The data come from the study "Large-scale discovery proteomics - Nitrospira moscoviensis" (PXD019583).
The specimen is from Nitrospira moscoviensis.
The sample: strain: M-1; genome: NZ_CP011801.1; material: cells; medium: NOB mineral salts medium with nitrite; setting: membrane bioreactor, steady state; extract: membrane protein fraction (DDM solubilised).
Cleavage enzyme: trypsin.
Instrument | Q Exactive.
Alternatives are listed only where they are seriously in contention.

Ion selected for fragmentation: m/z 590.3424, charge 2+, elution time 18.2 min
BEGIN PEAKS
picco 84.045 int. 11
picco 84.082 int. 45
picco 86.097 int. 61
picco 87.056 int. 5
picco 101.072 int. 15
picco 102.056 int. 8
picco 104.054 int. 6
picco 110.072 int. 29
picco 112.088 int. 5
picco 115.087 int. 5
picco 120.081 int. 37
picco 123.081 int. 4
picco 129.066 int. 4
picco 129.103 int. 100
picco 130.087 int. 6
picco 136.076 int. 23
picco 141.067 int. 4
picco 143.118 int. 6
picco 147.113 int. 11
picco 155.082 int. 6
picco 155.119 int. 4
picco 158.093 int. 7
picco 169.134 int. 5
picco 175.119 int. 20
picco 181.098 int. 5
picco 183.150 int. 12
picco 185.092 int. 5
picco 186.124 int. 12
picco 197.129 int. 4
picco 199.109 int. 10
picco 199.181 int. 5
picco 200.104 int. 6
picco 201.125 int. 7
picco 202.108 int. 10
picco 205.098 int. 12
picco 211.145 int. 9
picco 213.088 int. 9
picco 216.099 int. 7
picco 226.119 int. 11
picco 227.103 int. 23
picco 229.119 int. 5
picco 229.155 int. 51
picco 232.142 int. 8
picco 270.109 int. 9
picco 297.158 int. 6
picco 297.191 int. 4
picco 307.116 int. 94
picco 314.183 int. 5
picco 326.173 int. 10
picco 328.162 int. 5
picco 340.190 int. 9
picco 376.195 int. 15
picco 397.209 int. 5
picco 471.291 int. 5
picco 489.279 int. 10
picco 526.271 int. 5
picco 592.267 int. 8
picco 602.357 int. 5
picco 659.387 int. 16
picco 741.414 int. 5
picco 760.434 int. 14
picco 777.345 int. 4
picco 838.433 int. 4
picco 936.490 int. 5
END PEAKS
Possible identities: no peptide assigned
Measured neutral mass: 1178.670 Da